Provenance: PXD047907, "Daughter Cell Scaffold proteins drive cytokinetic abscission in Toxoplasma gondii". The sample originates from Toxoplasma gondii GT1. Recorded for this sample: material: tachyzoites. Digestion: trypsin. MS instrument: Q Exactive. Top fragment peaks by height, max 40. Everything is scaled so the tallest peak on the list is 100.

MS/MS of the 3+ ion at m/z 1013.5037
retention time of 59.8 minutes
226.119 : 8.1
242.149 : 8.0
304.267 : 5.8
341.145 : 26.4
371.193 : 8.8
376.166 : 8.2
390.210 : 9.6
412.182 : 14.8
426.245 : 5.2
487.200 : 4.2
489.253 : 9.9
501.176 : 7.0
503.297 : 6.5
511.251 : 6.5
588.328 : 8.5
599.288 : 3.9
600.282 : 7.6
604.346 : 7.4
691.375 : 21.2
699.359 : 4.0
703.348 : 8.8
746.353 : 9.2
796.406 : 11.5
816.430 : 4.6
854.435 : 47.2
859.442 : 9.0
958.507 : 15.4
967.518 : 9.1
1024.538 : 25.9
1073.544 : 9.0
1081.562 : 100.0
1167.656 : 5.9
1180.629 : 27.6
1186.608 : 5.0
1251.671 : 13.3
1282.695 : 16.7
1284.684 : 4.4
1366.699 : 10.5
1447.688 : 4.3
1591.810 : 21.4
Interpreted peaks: 390.21 (y3) | 503.30 (y4) | 604.35 (y5) | 691.38 (y6) | 854.44 (y7) | 967.52 (y8) | 1024.54 (y9) | 1081.56 (y10) | 1180.63 (y11) | 1251.67 (y12) | 1366.70 (y13) | 1591.81 (y15) | 796.41 (y15++) | 242.15 (b2) | 371.19 (b3) | 599.29 (b5) | 746.35 (b6) | 859.44 (b7) | 958.51 (b8) | 1073.54 (b9) | 1186.61 (b10) | 1447.69 (b12) | 226.12 (int(PQ)) | 341.15 (int(PQD)) | 376.17 (int(PMF)) | 412.18 (int(PQDA)) | 487.20 (int(TC[Carbamidomethyl]PQ)) | 489.25 (int(PMFL)) | 501.18 (int(C[Carbamidomethyl]PQD)) | 511.25 (int(PQDAV)) | 703.35 (int(PMFLVD))
Sequence: LQEPMFLVDITC[Carbamidomethyl]PQDAVGGIYSTLNTR
Posterior probability: 0.99
Molecular formula: C133H212N34O43S2
Precursor error: +0.1 ppm
Matched intensity: 88%
Cleavages seen: 20 of 26
Protein's organism: Toxoplasma gondii
Residues the ladder does not order: L1-Q2, P4-M5, T11-C12, P13-Q14, N25-R27